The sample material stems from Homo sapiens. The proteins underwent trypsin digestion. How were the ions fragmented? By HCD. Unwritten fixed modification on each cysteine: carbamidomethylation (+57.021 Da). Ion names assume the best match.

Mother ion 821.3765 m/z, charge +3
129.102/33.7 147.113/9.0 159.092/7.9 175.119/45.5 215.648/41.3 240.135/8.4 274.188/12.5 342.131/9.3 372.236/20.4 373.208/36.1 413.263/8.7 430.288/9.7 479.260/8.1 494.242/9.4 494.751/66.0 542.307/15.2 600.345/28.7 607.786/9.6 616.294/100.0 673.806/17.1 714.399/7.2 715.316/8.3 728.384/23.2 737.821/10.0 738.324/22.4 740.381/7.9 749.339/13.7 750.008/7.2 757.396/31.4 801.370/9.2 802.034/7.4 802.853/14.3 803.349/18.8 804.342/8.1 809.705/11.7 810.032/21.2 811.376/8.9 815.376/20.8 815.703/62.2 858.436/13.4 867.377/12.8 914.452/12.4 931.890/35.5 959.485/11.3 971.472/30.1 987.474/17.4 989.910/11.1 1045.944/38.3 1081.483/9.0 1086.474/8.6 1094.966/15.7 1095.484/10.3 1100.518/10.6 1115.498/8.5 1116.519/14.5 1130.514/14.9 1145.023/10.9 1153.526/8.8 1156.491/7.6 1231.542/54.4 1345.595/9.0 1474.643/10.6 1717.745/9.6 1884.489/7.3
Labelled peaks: 175.119 is y1 +R, 274.188 is y2 +V, 430.288 is y3 +R, 215.648 is y3++, 373.208 is y5++ +WE, 494.751 is y8++ +GGE, 616.294 is y10++ +NE, 673.806 is y11++ +D, 738.324 is y12++ +E, 802.853 is y13++ +E, 867.377 is y14++ +E, 931.890 is y15++ +E, 1045.944 is y17++ +LD, 372.236 is b3 +SKR, 600.345 is b5 +LD, 858.436 is b7 +EE, 987.474 is b8 +E, 494.242 is b8++, 1116.519 is b9 +E, 1231.542 is b10 +D, 1345.595 is b11 +N, 1474.643 is b12 +E, 737.821 is b12++, 1094.966 is b18++, 413.263 is y3-NH3, 542.307 is y4-NH3, 728.384 is y5-NH3, 914.452 is y7-NH3, 971.472 is y8-NH3, 1100.518 is y9-NH3, 607.786 is y10-NH3++, 1115.498 is y18-NH3++, 1086.474 is b18-NH3++, 815.376 is prec-H2O+++, 815.703 is prec-NH3+++, 159.092 is immonium W, 803.349 is y13++ M+1
Top candidate: SKRLDEEEEDNEGGEWERVR
Probability correct: 99%
Bonds covered: 13 of 19 | Protein match: Eukaryotic translation initiation factor 3 subunit C (EIF3C, Q99613) | Residues: 286-305 | Taxon: Homo sapiens